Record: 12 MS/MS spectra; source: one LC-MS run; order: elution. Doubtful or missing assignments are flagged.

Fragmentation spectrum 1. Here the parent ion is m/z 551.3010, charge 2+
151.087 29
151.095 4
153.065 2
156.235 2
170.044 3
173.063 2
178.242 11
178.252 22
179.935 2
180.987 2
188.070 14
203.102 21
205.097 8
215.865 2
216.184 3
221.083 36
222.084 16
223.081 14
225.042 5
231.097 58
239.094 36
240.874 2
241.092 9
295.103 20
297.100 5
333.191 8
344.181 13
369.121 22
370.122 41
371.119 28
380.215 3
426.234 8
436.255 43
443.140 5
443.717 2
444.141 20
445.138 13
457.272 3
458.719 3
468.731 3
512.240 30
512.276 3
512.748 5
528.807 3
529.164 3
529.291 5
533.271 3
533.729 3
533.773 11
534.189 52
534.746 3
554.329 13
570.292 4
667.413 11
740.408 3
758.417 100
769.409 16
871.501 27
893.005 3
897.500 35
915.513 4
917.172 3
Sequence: TELPKAEKW
Probability correct: 0.99
Monoisotopic mass: 1100.5866 Da
Bonds covered: 5 of 8
What each peak is:
758.417,y6
231.097,b2
436.255,y7^2
897.500,b8
871.501,y7
203.102,a2
769.409,b7
554.329,PKAEK internal
344.181,b3
333.191,y2
426.234,PKAE internal
205.097,y1
533.271,y4
740.408,y6-18
457.272,KAEK internal

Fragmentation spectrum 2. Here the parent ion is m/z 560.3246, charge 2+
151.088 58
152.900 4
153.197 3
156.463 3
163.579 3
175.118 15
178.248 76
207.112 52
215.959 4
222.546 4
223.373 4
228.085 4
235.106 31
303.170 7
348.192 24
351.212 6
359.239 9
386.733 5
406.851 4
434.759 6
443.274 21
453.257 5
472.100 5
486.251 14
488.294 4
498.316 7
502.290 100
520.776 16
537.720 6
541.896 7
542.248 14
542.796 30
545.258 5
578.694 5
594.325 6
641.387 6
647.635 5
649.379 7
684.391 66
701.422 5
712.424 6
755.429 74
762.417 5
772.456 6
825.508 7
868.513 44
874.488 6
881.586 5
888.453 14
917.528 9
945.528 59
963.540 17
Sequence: AYLAWRLAR
Probability correct: 0.99
Monoisotopic mass: 1118.6349 Da
Bonds covered: 6 of 8
What each peak is:
755.429,y6-17
684.391,y5-17
945.528,b8
207.112,a2
868.513,y7-17
235.106,b2
348.192,b3
443.274,y7^2
175.118,y1
359.239,y3
917.528,a8
498.316,y4-17
434.759,y7-17^2
351.212,y5^2
874.488,b7
772.456,y6
386.733,y6^2
701.422,y5

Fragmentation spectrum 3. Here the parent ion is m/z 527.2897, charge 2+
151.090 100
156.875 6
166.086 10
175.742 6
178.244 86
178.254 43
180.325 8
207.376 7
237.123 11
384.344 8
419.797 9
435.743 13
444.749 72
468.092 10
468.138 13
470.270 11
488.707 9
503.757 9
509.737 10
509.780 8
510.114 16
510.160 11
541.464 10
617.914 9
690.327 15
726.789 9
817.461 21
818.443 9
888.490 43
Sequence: AEIRALYAF
Probability correct: 0.80
What each peak is:
444.749,b8^2
888.490,b8
817.461,b7
435.743,b8-18^2
470.270,b4
237.123,y2
166.086,y1

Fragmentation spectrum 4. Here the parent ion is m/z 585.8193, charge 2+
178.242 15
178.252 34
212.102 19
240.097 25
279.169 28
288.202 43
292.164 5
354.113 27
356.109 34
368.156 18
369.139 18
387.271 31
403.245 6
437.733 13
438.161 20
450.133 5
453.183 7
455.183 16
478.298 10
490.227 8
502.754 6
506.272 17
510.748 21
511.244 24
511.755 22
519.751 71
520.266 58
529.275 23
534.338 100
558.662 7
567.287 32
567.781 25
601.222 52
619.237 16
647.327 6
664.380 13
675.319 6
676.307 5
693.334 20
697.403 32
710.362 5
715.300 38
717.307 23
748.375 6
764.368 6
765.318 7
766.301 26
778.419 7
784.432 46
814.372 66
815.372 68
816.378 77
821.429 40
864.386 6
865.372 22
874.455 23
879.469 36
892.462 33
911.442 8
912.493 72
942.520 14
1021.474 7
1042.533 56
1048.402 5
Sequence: KYTNWKAFL
Probability correct: 0.99
Monoisotopic mass: 1169.6233 Da
Bonds covered: 8 of 8
What each peak is:
520.266,b8^2
1042.533,y8
821.429,b6
879.469,y7
892.462,b7
279.169,y2
874.455,b7-18
511.755,b8-17^2
693.334,b5
664.380,y5
437.733,b7-18^2
478.298,y4
490.227,b4-17
778.419,y6
675.319,b5-18
676.307,b5-17
292.164,b2
Probably mixed in: QEQSYFVRL (2+), giving y2 288.202, y3 387.271, y4 534.338, y5 697.403, y6 784.432, y7 912.493

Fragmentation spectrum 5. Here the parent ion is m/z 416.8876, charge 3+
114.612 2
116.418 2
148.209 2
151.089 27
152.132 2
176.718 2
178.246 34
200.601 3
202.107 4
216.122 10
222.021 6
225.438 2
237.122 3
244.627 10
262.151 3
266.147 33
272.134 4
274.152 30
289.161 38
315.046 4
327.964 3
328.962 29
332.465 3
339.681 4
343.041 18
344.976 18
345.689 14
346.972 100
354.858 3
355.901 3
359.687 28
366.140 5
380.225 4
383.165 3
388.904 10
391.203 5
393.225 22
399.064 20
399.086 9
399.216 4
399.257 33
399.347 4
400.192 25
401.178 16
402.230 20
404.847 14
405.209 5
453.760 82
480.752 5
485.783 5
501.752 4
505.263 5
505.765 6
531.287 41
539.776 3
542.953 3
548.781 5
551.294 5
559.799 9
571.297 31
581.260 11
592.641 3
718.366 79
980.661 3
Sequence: RLWDFIENR
Probability correct: 0.90
Monoisotopic mass: 1247.6411 Da
Bonds covered: 3 of 8
What each peak is:
718.366,b5
531.287,y4
289.161,y2
266.147,y4^2
571.297,b4
359.687,b5^2
400.192,y3-18
401.178,y3-17
480.752,b7^2
339.681,y5^2
272.134,y2-17
200.601,y3-18^2

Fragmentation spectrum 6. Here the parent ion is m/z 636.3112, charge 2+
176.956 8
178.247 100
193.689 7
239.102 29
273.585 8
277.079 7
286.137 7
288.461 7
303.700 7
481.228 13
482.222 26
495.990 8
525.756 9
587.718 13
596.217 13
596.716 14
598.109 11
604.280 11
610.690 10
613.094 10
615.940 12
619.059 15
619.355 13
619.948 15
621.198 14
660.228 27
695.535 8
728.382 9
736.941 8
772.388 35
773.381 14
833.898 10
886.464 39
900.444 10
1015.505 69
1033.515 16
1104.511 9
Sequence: EELQKYLEGY
Probability correct: 0.90
Monoisotopic mass: 1270.6081 Da
Bonds covered: 4 of 9
What each peak is:
1015.505,b8-18
886.464,b7-18
772.388,y6
239.102,y2
482.222,b4-18
1033.515,b8
773.381,b6-18
481.228,y4
900.444,y7

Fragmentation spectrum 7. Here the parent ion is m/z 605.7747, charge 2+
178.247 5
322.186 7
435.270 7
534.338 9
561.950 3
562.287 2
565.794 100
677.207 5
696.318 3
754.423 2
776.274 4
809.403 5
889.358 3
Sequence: GECEEEIVRF
Probability correct: 0.60
What each peak is:
534.338,y4
322.186,y2
677.207,b6
889.358,b8

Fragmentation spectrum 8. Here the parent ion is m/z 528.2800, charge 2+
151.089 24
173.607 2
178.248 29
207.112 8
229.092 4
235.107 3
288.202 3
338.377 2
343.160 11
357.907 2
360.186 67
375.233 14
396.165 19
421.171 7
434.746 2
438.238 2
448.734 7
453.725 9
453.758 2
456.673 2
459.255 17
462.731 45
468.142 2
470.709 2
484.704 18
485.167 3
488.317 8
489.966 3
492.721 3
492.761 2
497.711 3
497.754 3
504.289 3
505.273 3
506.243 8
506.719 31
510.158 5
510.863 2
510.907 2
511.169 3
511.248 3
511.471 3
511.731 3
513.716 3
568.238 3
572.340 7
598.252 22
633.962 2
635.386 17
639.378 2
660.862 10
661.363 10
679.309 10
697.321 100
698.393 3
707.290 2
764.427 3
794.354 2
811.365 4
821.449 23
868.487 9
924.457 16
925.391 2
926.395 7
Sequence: AYGEFLSRL
Probability correct: 0.99
Monoisotopic mass: 1054.5447 Da
Bonds covered: 8 of 8
What each peak is:
462.731,b8^2
821.449,y7
635.386,y5
924.457,b8
375.233,y3
453.725,b8-18^2
488.317,y4
207.112,a2
421.171,b4
568.238,b5
235.107,b2
764.427,y6
504.289,FLSR internal
288.202,y2
492.761,y8^2
Probably mixed in: SYSM(ox)IVNNL (2+), giving y3 360.186, y4 459.255, b4 485.167, y5 572.340, b5 598.252, b6 697.321, b7 811.365

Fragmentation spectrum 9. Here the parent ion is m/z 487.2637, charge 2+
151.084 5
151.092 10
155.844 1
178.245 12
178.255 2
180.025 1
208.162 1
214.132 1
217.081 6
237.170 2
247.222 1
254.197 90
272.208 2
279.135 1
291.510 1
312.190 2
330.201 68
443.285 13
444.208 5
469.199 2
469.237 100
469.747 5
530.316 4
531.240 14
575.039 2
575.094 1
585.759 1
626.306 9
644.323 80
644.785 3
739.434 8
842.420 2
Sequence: SEINSLPTI
Probability correct: 0.95
Monoisotopic mass: 972.5128 Da
Bonds covered: 5 of 8
What each peak is:
644.323,b6
330.201,y3
531.240,b5
443.285,y4
739.434,y7-18
217.081,b2
444.208,b4
530.316,y5
312.190,y3-18
842.420,b8

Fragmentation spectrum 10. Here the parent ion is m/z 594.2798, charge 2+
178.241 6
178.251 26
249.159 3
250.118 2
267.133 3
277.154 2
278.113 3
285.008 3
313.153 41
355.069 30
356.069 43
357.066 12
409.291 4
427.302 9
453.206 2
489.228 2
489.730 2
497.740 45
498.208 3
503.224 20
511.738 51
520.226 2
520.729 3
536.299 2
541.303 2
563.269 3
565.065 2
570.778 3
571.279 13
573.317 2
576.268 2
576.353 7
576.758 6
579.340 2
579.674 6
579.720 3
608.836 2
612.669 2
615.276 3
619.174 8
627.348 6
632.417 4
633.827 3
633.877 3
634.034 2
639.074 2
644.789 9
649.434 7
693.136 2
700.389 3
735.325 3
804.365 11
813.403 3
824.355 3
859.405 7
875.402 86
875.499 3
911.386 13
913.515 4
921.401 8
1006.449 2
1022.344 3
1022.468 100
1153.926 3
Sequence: LYEHNFAFF
Probability correct: 0.95
Monoisotopic mass: 1186.5447 Da
Bonds covered: 4 of 8
What each peak is:
1022.468,b8
875.402,b7
511.738,b8^2
313.153,y2
503.224,b8-17^2
804.365,b6
249.159,a2
277.154,b2

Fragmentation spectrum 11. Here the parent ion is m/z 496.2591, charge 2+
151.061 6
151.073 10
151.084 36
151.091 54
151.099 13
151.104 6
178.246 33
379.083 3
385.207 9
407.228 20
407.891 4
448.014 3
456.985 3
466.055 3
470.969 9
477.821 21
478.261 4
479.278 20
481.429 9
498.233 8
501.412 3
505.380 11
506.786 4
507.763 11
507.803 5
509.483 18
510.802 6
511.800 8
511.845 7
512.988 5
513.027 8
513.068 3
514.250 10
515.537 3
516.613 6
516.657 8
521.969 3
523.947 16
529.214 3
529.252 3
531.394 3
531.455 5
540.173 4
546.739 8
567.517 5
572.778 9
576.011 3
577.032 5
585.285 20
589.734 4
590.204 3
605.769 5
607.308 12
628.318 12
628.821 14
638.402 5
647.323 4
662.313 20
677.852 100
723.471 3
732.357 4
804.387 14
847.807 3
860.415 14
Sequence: AEAIEAFQL
Probability correct: 0.90
Monoisotopic mass: 990.5022 Da
Bonds covered: 5 of 8
What each peak is:
585.285,b6
407.228,y3
860.415,b8
607.308,y5
514.250,b5
385.207,b4
478.261,y4
732.357,b7

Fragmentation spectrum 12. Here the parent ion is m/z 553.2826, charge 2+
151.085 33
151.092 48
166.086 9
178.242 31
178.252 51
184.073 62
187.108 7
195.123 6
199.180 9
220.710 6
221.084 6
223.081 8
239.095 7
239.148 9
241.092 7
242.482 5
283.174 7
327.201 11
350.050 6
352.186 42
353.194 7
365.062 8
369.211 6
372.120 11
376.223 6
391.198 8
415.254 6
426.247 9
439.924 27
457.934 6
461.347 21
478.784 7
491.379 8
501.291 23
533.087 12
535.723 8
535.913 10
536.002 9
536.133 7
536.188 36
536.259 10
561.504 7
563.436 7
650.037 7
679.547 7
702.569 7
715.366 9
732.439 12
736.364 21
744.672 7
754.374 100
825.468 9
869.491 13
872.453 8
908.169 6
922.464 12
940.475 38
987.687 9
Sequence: NYIYSISVF
Probability correct: 0.90
Monoisotopic mass: 1104.5492 Da
Bonds covered: 3 of 8
What each peak is:
754.374,b6
352.186,y3
940.475,b8
736.364,b6-18
922.464,b8-18
166.086,y1
715.366,y6
391.198,b3

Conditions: Sampled organism(s): Homo sapiens. Experimental condition: material: CD34-enriched hematopoietic progenitor cells from mobilized blood; clinical group: benign (no hematological malignancy); extract: HLA class I peptides (W6/32 immunoaffinity); method: nano-LC-MS/MS, Orbitrap Fusion Lumos, CID, positive. The peptides were not produced by a protease digestion step. Fragmentation type: CID.